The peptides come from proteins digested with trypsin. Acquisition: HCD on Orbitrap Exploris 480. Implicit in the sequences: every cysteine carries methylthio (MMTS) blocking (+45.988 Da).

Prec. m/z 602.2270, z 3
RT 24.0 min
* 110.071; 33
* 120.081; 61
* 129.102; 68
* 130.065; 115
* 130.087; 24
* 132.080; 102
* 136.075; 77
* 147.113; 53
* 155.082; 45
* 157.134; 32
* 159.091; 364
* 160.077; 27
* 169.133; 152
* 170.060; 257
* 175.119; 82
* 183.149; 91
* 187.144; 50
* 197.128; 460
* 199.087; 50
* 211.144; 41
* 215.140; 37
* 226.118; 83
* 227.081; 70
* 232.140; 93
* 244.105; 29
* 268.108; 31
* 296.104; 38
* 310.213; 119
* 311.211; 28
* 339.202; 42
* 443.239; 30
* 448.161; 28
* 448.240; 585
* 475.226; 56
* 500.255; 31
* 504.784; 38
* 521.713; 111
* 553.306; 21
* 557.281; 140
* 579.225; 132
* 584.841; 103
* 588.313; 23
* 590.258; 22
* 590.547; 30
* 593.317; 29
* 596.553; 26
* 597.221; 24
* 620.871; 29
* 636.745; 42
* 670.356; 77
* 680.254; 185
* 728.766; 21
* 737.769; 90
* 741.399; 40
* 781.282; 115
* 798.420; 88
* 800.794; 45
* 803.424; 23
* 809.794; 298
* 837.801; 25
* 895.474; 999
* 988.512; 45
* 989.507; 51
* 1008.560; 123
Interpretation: WGSDSDDCFRDNEGR [99%]
Mods: only the fixed ones
Precursor mass error: +0.8 ppm
Bond coverage: 11 of 14
Labelled peaks:
imm. F	120.081
imm. W	159.091
y1	175.119
y2	232.140
b2	244.105
y4	475.226
y8++	521.713
y9++	579.225
y5	590.258
precursor-NH3+++	596.553
y10++	636.745
y11++	680.254
y12-H2O++	728.766
y12++	737.769
y13++	781.282
y14-H2O++	800.794
y14++	809.794